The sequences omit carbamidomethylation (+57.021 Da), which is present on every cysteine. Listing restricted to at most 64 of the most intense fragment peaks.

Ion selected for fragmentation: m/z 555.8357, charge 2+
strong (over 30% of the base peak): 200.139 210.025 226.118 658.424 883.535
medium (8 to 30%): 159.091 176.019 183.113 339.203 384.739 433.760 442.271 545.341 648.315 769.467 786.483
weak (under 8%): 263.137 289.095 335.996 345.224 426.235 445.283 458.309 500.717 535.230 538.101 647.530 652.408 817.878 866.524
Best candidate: NIPQLSLIGR (prob. 99%)
Mods: none; Calculated monoisotopic mass: 1109.6557 Da; Precursor error: +1.0 ppm; Share of listed intensity explained: 72%; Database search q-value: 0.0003; From protein: Apolipoprotein B-100 (LOC106571178, A0A1S3M854); Taxon: Salmo salar; Precursor neutral mass: 1109.657 Da; Order taken from the database: N1-I2, I8-R10
Ion assignments: 200.139 = a2; 226.118 = internal-PQ; 339.203 = internal-IPQ; 345.224 = y3; 384.739 = y7-H2O^2+; 426.235 = internal-PQLS; 433.760 = y8-NH3^2+; 442.271 = y8^2+; 458.309 = y4; 545.341 = y5; 658.424 = y6; 786.483 = y7; 883.535 = y8

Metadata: organism=Salmo salar. Experimental condition: material: blood plasma. Proteolysis was carried out with trypsin. Spectra were acquired on Q Exactive.